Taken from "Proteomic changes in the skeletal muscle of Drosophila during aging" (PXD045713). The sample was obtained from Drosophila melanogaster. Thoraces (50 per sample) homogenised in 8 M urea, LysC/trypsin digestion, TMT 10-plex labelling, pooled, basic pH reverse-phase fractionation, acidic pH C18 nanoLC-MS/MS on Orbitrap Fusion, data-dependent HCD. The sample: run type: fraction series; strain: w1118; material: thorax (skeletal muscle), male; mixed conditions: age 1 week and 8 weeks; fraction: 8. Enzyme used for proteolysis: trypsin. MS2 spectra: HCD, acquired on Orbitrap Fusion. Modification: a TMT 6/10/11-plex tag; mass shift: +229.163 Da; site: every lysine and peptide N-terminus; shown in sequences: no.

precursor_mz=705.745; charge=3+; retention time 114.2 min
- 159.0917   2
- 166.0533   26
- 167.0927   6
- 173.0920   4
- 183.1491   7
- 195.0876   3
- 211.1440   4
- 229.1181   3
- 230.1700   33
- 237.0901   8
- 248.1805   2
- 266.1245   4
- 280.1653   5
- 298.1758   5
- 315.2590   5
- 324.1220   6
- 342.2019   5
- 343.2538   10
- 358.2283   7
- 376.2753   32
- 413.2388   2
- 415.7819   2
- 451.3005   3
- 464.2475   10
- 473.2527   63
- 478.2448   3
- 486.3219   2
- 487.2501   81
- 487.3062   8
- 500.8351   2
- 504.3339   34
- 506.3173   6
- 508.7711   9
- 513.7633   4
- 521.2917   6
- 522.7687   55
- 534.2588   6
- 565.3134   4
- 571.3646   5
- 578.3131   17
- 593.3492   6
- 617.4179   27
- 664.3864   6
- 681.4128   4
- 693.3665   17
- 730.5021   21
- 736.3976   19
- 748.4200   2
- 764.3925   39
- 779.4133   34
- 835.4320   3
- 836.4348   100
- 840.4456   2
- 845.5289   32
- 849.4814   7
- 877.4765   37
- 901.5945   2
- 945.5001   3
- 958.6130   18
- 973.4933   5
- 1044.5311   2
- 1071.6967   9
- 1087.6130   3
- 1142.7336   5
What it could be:
  LYSADGHALIDLLQK (99%)
Theoretical neutral mass: 2114.2141 Da
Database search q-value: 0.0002
From protein: Nicotinate phosphoribosyltransferase (Naprt, Q9VQX4)
Residues: 437-451
Stretches of unproven order: none
What each peak is: 376.2753 (y1) | 504.3339 (y2) | 617.4179 (y3) | 730.5021 (y4) | 845.5289 (y5) | 958.6130 (y6) | 1071.6967 (y7) | 1142.7336 (y8) | 343.2538 (b1) | 506.3173 (b2) | 593.3492 (b3) | 664.3864 (b4) | 779.4133 (b5) | 836.4348 (b6) | 973.4933 (b7) | 487.2501 (b7²⁺) | 1044.5311 (b8) | 522.7687 (b8²⁺) | 693.3665 (b11²⁺) | 486.3219 (y2-H2O) | 487.3062 (y2-NH3) | 478.2448 (b7-H2O²⁺) | 513.7633 (b8-H2O²⁺) | 315.2590 (a1) | 945.5001 (a7) | 167.0927 (int. GH-CO) | 195.0876 (int. GH) | 229.1181 (int. ID) | 266.1245 (int. GHA) | 342.2019 (int. LID) | 413.2388 (int. ALID) | 230.1700 (intact tag)